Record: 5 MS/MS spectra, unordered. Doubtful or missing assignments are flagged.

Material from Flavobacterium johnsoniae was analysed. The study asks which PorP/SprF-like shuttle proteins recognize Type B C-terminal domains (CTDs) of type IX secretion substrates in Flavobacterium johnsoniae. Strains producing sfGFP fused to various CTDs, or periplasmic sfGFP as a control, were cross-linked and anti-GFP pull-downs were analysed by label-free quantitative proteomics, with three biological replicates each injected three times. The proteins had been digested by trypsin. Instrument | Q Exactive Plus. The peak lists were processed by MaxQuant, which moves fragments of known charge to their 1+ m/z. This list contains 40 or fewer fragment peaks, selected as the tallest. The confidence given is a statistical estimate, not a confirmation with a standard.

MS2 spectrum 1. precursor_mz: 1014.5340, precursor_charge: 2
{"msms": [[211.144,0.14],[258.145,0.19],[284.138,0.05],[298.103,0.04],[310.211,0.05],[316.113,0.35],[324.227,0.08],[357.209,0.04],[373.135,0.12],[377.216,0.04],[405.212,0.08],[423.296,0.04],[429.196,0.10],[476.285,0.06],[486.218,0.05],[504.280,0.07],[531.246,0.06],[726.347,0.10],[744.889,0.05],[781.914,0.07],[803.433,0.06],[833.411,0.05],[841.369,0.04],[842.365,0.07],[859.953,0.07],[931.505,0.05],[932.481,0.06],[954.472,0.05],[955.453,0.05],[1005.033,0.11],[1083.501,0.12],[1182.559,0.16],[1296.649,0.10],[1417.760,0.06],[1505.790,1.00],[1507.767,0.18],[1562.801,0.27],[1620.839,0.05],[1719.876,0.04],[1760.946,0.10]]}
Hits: not identified

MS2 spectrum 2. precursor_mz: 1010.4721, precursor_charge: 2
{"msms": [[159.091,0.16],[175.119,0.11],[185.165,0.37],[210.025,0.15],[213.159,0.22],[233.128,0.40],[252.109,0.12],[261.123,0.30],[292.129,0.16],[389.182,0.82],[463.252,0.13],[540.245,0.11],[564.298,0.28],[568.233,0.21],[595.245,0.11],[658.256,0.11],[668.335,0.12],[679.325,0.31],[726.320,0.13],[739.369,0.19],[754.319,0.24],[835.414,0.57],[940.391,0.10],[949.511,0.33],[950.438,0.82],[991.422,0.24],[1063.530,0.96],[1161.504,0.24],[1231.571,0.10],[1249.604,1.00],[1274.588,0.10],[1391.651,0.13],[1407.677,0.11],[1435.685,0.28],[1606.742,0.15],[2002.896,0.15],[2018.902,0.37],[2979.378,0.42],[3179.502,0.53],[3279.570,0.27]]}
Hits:
1) IGENGNWWIDGVDTGTSAK [0.99]
Chemical formula: C88H130N24O31 | Share of listed intensity explained: 45% | Cleavages seen: 9 of 18 | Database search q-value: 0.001
Annotation:
ion	m/z
y5	463.252
y6	564.298
y7	679.325
y9	835.414
y10	950.438
y11	1063.530
y12	1249.604
y13	1435.685
y15	1606.742
b6-NH3	568.233
b7-NH3	754.319
b8-NH3	940.391
W immonium	159.091

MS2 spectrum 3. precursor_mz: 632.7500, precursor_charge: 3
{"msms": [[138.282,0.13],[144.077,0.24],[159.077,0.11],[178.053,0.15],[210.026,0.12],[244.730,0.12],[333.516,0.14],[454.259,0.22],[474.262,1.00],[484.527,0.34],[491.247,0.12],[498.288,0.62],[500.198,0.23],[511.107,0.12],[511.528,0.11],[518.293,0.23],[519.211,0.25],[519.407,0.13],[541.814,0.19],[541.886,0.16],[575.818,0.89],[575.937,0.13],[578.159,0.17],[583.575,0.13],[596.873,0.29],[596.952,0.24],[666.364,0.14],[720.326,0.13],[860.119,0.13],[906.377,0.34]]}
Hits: unknown

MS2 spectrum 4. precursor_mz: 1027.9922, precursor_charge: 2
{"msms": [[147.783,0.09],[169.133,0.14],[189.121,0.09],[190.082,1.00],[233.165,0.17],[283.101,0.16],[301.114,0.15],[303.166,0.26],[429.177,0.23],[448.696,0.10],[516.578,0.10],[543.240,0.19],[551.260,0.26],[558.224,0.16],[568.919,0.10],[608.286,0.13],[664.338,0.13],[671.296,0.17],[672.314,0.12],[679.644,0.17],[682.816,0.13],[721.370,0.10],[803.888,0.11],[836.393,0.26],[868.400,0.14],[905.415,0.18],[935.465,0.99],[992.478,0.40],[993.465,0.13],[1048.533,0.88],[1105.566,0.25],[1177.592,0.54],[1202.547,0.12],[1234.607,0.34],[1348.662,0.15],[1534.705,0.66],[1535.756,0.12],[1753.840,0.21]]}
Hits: not identified

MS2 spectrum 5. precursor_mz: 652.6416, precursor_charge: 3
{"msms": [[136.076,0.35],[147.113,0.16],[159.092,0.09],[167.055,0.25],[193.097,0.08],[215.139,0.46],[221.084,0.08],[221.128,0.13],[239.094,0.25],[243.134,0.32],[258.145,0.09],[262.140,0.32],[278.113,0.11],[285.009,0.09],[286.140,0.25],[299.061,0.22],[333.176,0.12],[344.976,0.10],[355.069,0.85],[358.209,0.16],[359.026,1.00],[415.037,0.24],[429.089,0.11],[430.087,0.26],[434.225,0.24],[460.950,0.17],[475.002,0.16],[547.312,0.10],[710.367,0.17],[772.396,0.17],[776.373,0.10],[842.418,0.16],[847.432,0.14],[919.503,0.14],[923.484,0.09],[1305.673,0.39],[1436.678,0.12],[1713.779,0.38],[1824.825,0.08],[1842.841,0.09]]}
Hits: no reliable match